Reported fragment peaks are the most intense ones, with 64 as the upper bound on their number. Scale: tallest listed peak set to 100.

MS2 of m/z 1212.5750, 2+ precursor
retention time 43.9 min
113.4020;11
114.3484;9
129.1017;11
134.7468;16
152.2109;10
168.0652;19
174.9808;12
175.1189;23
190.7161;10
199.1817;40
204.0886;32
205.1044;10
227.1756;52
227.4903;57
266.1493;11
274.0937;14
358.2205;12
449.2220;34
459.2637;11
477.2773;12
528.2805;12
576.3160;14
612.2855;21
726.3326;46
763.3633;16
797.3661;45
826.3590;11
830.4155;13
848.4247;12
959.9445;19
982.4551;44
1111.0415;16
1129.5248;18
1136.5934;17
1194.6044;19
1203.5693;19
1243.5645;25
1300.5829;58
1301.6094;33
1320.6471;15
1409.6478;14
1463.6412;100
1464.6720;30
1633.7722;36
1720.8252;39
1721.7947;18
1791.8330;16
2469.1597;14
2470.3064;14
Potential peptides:
* IIMTSSASGIYGNFGQANYC[+57.0215]AAK (very strong)
PTMs: carbamidomethylation on C20 | Formula: C105H162N28O34S2 | Theoretical neutral mass: 2423.1250 Da | Precursor error: +4.3 ppm | Bonds covered: 16 of 22 | From protein: Peroxisomal multifunctional enzyme type 2 (HSD17B4, A0AAA9TEQ9) | Position in protein: 146-168 | Order not shown by the fragments: G15-Q16, C20-K23
What each peak is:
- a2, 199.1817
- b2, 227.1756
- b3, 358.2205
- y4, 449.2220
- b4, 459.2637
- b5-H2O, 528.2805
- y5, 612.2855
- y6, 726.3326
- y7, 797.3661
- b9-H2O, 830.4155
- b9, 848.4247
- y9, 982.4551
- y10, 1129.5248
- prec-H2O²⁺, 1203.5693
- y11, 1243.5645
- y12, 1300.5829
- y13, 1463.6412
- y15, 1633.7722
- y16, 1720.8252
- y17, 1791.8330

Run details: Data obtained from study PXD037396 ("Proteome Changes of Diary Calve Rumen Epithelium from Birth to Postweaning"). Species sampled: Bos taurus. Sample details: strain: Holstein; material: rumen epithelium. The enzyme used for digestion was trypsin. Fragment spectra were generated by HCD and measured on Q Exactive HF.